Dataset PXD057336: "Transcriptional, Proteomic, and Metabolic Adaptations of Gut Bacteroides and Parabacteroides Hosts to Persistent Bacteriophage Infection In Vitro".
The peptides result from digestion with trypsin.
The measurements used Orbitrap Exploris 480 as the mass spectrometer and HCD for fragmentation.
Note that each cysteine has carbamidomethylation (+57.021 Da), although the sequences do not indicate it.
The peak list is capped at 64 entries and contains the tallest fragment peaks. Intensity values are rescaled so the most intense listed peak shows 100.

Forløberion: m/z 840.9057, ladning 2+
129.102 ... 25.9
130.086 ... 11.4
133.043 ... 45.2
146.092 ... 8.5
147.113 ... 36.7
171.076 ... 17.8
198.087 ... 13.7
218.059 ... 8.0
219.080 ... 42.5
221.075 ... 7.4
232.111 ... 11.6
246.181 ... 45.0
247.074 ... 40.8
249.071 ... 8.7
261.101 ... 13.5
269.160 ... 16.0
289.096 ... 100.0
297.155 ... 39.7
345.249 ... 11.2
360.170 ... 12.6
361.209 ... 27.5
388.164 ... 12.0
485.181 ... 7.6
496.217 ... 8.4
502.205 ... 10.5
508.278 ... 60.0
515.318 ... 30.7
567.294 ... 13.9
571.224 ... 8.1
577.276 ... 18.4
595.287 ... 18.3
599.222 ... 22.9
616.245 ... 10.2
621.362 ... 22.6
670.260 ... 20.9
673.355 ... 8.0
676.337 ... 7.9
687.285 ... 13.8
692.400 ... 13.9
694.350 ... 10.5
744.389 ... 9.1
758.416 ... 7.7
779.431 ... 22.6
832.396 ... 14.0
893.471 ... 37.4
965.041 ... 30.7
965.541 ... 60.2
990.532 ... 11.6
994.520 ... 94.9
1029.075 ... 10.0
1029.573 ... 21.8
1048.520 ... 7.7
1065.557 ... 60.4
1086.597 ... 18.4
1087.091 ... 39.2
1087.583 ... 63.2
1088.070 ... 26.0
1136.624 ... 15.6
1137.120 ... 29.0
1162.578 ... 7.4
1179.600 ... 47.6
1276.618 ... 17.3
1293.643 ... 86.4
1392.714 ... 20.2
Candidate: AGCVNNATNSAIFDVK, firm
Formula: C70H113N21O25S; Error: +1.9 ppm; Explained intensity: 58%; Backbone bonds with an ion: 13 of 15; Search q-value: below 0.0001
Fragment assignments: 129.102 y(1)-H2O, 130.086 y(1)-NH3, 133.043 immonium C(cam), 147.113 y(1), 218.059 GC internal, 246.181 y(2), 261.101 a(3), 289.096 b(3), 360.170 a(4), 361.209 y(3), 388.164 b(4), 485.181 b(5)-NH3, 502.205 b(5), 508.278 y(4), 599.222 b(6)-NH3, 616.245 b(6), 621.362 y(5), 670.260 b(7)-NH3, 687.285 b(7), 692.400 y(6), 779.431 y(7), 832.396 precursor-NH3(2+), 893.471 y(8), 994.520 y(9), 1048.520 y(10)-NH3, 1065.557 y(10), 1162.578 y(11)-NH3, 1179.600 y(11), 1276.618 y(12)-NH3, 1293.643 y(12), 1392.714 y(13)